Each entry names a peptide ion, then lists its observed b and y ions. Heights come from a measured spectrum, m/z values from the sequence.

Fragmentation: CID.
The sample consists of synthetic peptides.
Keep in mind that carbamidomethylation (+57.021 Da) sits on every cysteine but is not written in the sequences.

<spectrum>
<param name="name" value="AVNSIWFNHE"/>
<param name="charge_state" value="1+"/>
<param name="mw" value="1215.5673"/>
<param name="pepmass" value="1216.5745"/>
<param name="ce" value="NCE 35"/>
<mz_values>399.162 485.272 546.231 671.351 732.310 818.420 845.394 932.426 1046.469 1069.521 1145.537</mz_values>
<intensity_values>80 20 230 80 729 110 100 260 230 999 30</intensity_values>
<ion>"y3" "b5" "y4" "b6" "y5" "b7" "y6" "y7" "y8" "b9" "y9"</ion>
</spectrum>

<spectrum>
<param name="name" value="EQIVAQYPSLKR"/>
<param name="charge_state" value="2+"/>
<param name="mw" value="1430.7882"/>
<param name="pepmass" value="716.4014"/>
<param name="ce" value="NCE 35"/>
<mz_values>258.108 371.193 470.261 481.775 503.330 531.309 541.298 587.851 600.383 651.880 669.357 763.446 832.420 891.505 962.542 1061.610 1129.589 1174.694</mz_values>
<intensity_values>146 146 49 97 49 146 73 366 828 122 73 634 122 560 999 560 24 146</intensity_values>
<ion>"b2" "b3" "b4" "y8++" "y4" "y9++" "b5" "y10++" "y5" "y11++" "b6" "y6" "b7" "y7" "y8" "y9" "b10" "y10"</ion>
</spectrum>

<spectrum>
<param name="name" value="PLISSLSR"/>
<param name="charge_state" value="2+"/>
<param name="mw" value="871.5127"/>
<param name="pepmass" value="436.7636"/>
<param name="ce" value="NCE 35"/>
<mz_values>175.119 211.144 262.151 324.228 331.695 375.235 411.260 462.267 498.292 549.299 662.383 775.467</mz_values>
<intensity_values>50 470 40 160 10 50 60 120 20 549 999 100</intensity_values>
<ion>"y1" "b2" "y2" "b3" "y6++" "y3" "b4" "y4" "b5" "y5" "y6" "y7"</ion>
</spectrum>

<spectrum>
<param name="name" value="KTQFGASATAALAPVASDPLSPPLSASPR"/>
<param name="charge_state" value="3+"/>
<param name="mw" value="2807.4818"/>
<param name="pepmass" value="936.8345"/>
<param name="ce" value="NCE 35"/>
<mz_values>272.172 359.204 412.735 430.241 456.251 517.273 561.319 562.298 574.309 609.828 630.357 633.336 658.354 662.349 697.867 707.888 720.367 727.410 743.407 747.402 786.923 791.405 795.928 824.462 831.446 844.436 887.989 892.452 911.495 923.507 949.505 959.026 963.489 993.021 1009.549 1024.579 1034.526 1041.547 1045.068 1088.584 1090.073 1121.631 1124.103 1146.615 1147.611 1152.613 1190.131 1218.648 1225.650 1236.658 1269.166 1290.177 1323.690 1340.701 1394.727 1414.769 1485.806 1572.838 1590.849 1687.865 1985.034</mz_values>
<intensity_values>30 110 300 30 10 120 210 60 30 90 50 40 40 30 30 60 20 60 190 10 180 60 390 999 120 579 70 80 260 40 50 30 40 559 20 70 40 20 30 30 20 589 120 140 200 30 50 440 360 160 300 10 140 10 40 40 20 30 60 90 40</intensity_values>
<ion>"y2" "y3" "y8++" "y4" "y9++" "y5" "y11++" "b5" "b12++" "b13++" "y6" "b6" "b14++" "y13++" "y14++" "b15++" "b7" "y7" "b16++" "y15++" "b17++" "b8" "y16++" "y8" "y17++" "b18++" "y18++" "b9" "y9" "y19++" "b20++" "y20++" "b10" "b21++" "y21++" "y10" "b11" "b22++" "y22++" "y23++" "b23++" "y11" "y24++" "b24++" "b12" "y25++" "b25++" "b13" "b26++" "y12" "b27++" "y27++" "y13" "y28++" "y14" "b15" "b16" "b17" "y16" "b18" "b21"</ion>
</spectrum>

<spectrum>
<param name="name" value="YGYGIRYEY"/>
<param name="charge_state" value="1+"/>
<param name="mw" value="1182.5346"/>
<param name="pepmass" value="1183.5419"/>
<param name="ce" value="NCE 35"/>
<mz_values>384.155 441.177 554.261 630.288 710.362 743.372 800.394 873.425 963.457 1002.468 1020.479</mz_values>
<intensity_values>10 20 40 40 330 60 50 90 70 769 999</intensity_values>
<ion>"b3" "b4" "b5" "y4" "b6" "y5" "y6" "b7" "y7" "b8" "y8"</ion>
</spectrum>

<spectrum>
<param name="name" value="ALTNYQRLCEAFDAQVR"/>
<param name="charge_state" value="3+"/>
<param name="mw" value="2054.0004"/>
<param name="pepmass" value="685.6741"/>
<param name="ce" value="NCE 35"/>
<mz_values>274.187 286.176 368.193 400.219 402.246 403.711 424.225 468.233 473.283 480.767 548.248 560.782 563.282 588.310 604.790 625.303 660.822 691.341 734.356 735.378 746.870 791.870 806.416 827.388 828.402 847.442 885.423 891.417 935.458 940.952 960.526 1095.489 1120.557 1208.573 1249.599 1320.636</mz_values>
<intensity_values>91 36 54 54 109 54 145 36 418 127 218 218 182 745 236 381 944 36 400 963 418 291 509 164 490 200 563 309 999 218 182 182 73 36 36 36</intensity_values>
<ion>"y2" "b3" "y6++" "b4" "y3" "y7++" "b7++" "y8++" "y4" "b8++" "y9++" "b9++" "b5" "y5" "y10++" "b10++" "b11++" "b6" "b12++" "y6" "y12++" "b13++" "y7" "b14++" "y13++" "b7" "y14++" "b15++" "y8" "b16++" "b8" "y9" "b9" "y10" "b10" "b11"</ion>
</spectrum>

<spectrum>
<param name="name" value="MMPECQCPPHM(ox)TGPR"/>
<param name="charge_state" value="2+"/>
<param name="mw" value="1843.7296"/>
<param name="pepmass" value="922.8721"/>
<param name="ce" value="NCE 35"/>
<mz_values>329.193 430.241 577.276 649.214 678.784 714.335 758.779 777.273 791.832 811.388 835.816 857.352 908.441 937.303 1034.356 1068.471 1131.409 1196.530 1268.468 1356.561 1415.503 1516.551 1582.656 1670.625</mz_values>
<intensity_values>10 30 40 20 60 20 30 50 999 40 20 40 350 50 20 60 10 40 50 20 10 20 10 10</intensity_values>
<ion>"y3" "y4" "y5" "b5" "y11++" "y6" "b12++" "b6" "y13++" "y7" "b14++" "y14++" "y8" "b7" "b8" "y9" "b9" "y10" "b10" "y11" "b11" "b12" "y13" "b14"</ion>
</spectrum>

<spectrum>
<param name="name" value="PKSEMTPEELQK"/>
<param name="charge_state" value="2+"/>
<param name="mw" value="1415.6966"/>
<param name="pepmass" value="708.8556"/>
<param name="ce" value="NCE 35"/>
<mz_values>226.155 275.171 313.187 388.255 442.230 515.232 517.298 552.766 571.774 573.270 596.282 635.803 646.341 660.329 674.318 743.393 771.371 844.441 900.413 975.482 1029.456 1104.524 1142.540 1191.556 1270.598</mz_values>
<intensity_values>212 37 37 87 100 25 150 25 12 225 25 87 62 337 637 861 12 450 125 350 150 187 137 999 162</intensity_values>
<ion>"b2" "y2" "b3" "y3" "b4" "b9++" "y4" "y9++" "b10++" "b5" "y10++" "b11++" "y5" "y11++" "b6" "y6" "b7" "y7" "b8" "y8" "b9" "y9" "b10" "y10" "b11"</ion>
</spectrum>

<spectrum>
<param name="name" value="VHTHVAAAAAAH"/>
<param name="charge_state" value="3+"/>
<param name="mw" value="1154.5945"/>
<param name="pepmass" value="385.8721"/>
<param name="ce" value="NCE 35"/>
<mz_values>156.077 185.098 220.616 227.114 237.135 238.124 256.135 287.658 291.653 298.151 323.177 338.182 341.188 358.696 369.188 394.214 409.717 429.733 440.225 460.241 465.251 475.241 500.770 511.262 528.770 574.310 582.299 645.347 681.368 716.384 858.458</mz_values>
<intensity_values>150 20 70 40 180 110 40 450 60 70 999 60 90 589 340 120 30 260 320 559 250 360 140 659 120 90 330 30 30 20 10</intensity_values>
<ion>"y1" "y4++" "y5++" "y2" "b2" "b4++" "y6++" "b5++" "y7++" "y3" "b6++" "b3" "y8++" "b7++" "y4" "b8++" "y9++" "b9++" "y5" "y10++" "b10++" "b4" "b11++" "y6" "y11++" "b5" "y7" "b6" "y8" "b7" "b9"</ion>
</spectrum>

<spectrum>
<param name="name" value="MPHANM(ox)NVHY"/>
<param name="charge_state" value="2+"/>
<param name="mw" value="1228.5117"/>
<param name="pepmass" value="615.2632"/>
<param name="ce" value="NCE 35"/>
<mz_values>319.140 397.169 501.217 524.726 549.743 793.330 864.367 911.386 1001.426</mz_values>
<intensity_values>30 30 999 80 40 30 20 30 10</intensity_values>
<ion>"y2" "y6++" "y8++" "b9++" "y9++" "y6" "y7" "b8" "y8"</ion>
</spectrum>

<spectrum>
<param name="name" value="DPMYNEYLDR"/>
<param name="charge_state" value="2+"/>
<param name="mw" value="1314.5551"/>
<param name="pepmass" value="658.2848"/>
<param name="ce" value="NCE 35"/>
<mz_values>213.087 290.146 344.127 403.230 486.725 507.191 552.245 566.293 600.771 621.234 695.336 750.276 809.379 913.340 972.442 1026.424 1103.483 1141.451</mz_values>
<intensity_values>20 70 250 120 10 260 250 260 310 110 190 120 999 70 759 70 170 50</intensity_values>
<ion>"b2" "y2" "b3" "y3" "y7++" "b4" "y8++" "y4" "y9++" "b5" "y5" "b6" "y6" "b7" "y7" "b8" "y8" "b9"</ion>
</spectrum>

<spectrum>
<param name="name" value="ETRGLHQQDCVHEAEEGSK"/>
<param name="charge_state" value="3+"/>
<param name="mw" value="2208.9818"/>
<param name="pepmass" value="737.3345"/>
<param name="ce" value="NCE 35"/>
<mz_values>291.166 347.685 387.199 411.714 420.209 443.699 444.220 475.744 493.233 533.257 549.251 557.304 573.248 613.273 620.289 630.762 662.807 694.363 731.336 749.331 758.820 795.858 822.422 827.350 831.376 883.892 886.390 895.897 912.402 950.480 960.419 985.458 988.929 990.453 1032.445 1065.507 1145.489 1225.538 1260.516 1324.606 1388.575</mz_values>
<intensity_values>120 20 20 110 140 100 50 60 30 150 50 60 270 120 170 30 120 999 350 180 30 160 120 60 90 10 350 250 60 40 190 50 40 50 130 100 80 10 60 50 20</intensity_values>
<ion>"y3" "b6++" "b3" "b7++" "y4" "y8++" "b4" "b8++" "y9++" "b9++" "y5" "b5" "y10++" "b10++" "y6" "y11++" "b11++" "b6" "b12++" "y7" "y13++" "b13++" "b7" "y14++" "b14++" "y15++" "y8" "b15++" "y16++" "b8" "b16++" "y9" "b17++" "y17++" "b18++" "b9" "y10" "b10" "y11" "b11" "y12"</ion>
</spectrum>